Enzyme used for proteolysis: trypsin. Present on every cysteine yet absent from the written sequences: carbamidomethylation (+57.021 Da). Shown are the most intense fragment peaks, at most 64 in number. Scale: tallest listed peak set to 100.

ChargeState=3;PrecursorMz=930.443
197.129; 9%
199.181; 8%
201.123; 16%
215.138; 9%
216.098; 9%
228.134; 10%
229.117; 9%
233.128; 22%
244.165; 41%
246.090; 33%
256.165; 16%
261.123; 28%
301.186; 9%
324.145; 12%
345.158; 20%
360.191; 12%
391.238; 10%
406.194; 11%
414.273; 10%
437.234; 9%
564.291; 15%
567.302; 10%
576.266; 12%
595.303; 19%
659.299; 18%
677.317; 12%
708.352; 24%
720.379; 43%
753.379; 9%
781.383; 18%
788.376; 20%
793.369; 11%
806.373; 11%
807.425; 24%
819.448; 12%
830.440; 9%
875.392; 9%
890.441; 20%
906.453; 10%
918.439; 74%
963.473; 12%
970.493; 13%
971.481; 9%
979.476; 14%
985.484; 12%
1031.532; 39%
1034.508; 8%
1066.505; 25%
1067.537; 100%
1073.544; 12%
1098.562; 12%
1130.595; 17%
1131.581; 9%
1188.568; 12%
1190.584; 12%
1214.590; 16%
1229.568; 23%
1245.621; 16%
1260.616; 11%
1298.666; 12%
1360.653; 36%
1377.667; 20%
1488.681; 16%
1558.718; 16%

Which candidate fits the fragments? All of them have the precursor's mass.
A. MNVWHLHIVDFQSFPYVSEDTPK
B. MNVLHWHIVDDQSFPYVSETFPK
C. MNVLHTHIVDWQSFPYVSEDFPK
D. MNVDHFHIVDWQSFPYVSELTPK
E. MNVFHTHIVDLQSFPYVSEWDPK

Option B, MNVLHWHIVDDQSFPYVSETFPK.

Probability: 0.90
Marked peaks:
244.165: y2
391.238: y3
708.352: y6
807.425: y7
970.493: y8
1067.537: y9
1214.590: y10
246.090: b2
345.158: b3
595.303: b5
781.383: b6
918.439: b7
1031.532: b8
1130.595: b9
1245.621: b10
1360.653: b11
1488.681: b12
788.376: b13 2+
1558.718: b13-NH3
890.441: a7
216.098: internal QS
233.128: internal PY-CO
261.123: internal PY
324.145: internal HW
360.191: internal PYV
437.234: internal LHW
576.266: internal PYVSE
677.317: internal PYVSET